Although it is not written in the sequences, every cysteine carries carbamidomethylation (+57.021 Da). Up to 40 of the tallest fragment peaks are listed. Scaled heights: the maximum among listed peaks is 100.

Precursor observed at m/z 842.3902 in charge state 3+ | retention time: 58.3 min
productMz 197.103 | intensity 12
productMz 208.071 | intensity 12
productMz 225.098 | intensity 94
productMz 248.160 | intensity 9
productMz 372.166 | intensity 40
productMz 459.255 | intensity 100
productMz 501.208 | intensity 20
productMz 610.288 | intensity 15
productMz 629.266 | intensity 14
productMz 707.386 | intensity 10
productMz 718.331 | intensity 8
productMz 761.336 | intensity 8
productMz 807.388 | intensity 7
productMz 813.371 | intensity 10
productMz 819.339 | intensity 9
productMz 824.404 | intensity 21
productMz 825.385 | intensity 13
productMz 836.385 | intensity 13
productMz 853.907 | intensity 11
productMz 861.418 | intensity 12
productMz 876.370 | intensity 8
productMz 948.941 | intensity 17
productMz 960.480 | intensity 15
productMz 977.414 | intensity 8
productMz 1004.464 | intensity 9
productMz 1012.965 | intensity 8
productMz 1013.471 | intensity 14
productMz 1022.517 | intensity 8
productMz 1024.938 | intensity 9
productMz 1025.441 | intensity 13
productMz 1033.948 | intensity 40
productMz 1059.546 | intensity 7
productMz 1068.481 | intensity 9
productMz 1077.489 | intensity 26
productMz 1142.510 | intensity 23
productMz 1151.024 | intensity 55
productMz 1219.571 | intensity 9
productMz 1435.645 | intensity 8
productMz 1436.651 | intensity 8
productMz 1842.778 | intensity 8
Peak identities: 248.16 is y2 +TK; 459.26 is y4 +PN; 861.42 is y7 +MRD; 960.48 is y8 +V; 1059.55 is y9 +V; 1219.57 is y10 +C; 610.29 is y10(2+); 1435.65 is y12 +TD; 718.33 is y12(2+); 825.39 is y14(2+) +TL; 853.91 is y15(2+) +G; 948.94 is y16(2+) +W[Trp->Kynurenin]; 1012.97 is y17(2+) +Q; 1077.49 is y18(2+) +E; 1151.02 is y19(2+) +F; 813.37 is y20(3+) +H; 225.10 is b2 +SH; 372.17 is b3 +F; 501.21 is b4 +E; 629.27 is b5 +Q; 819.34 is b6 +W[Trp->Kynurenin]; 876.37 is b7 +G; 977.41 is b8 +T; 1033.95 is b17(2+); 1004.46 is y17-NH3(2+); 1068.48 is y18-H2O(2+); 1142.51 is y19-NH3(2+); 1024.94 is b17-H2O(2+); 1025.44 is b17-NH3(2+); 197.10 is a2; 836.39 is precursor-H2O(3+); 1013.47 is y17(2+) isotope; 1436.65 is y12 isotope
Leading candidate: SHFEQW[Trp->Kynurenin]GTLTDCVVMRDPNTK (confidence 90%)
Formula: C107H165N31O36S2
Mass error: +0.5 ppm
Explained intensity: 90%
Bonds covered: 15 of 20
Neutral mass: 2524.149 Da

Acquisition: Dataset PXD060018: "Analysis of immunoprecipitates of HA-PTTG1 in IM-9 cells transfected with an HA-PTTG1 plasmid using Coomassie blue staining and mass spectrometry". The sample comes from Homo sapiens. Sample conditions: strain: IM-9; material: cells; genotype: overexpression of HA-PTTG1; treatment: anti-HA immunoprecipitation (bait HA-PTTG1); extract: anti-HA agarose immunoprecipitate, SDS-PAGE gel bands. Proteins were digested with trypsin. MS2 spectra: HCD, acquired on LTQ Orbitrap.